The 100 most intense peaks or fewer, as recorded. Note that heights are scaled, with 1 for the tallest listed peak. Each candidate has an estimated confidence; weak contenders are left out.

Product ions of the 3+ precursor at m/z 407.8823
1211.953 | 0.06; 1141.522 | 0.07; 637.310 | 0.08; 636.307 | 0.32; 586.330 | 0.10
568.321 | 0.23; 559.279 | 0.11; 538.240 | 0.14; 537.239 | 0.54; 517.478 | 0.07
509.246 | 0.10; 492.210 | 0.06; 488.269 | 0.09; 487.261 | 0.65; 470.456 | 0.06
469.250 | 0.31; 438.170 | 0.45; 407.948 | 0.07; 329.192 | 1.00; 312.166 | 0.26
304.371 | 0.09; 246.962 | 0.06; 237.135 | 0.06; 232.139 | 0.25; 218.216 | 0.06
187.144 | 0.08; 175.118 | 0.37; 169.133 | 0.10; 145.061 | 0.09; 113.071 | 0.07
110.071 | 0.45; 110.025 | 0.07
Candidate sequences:
  DGQHVVVGTPGR | 99%
Modifications: none
Molecular formula: C51H84N18O17
Error: -0.9 ppm
Bond coverage: 7 of 11
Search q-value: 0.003
Fragment annotation: y3 = 329.192; y5 = 487.261; b5 = 537.239; b4 = 438.170; Imm-H = 110.071; y1 = 175.118; b6 = 636.307; y5-18 = 469.250; y3-17 = 312.166; y2 = 232.139; y6-18 = 568.321; b5 iso1 = 538.240; a5 = 509.246; y6 = 586.330; a2 = 145.061; y5 iso1 = 488.269; b6 iso1 = 637.310; int HV = 237.135

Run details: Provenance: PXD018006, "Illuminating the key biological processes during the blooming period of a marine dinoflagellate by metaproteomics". The sample was sourced from Prorocentrum donghaiense. Experimental condition: material: cells (field phytoplankton); setting: coastal sea, dinoflagellate bloom area; extract: tryptic peptides, high-pH reversed-phase fraction. Enzyme used for proteolysis: trypsin. The instrument was Q Exactive HF, and the fragmentation method was HCD.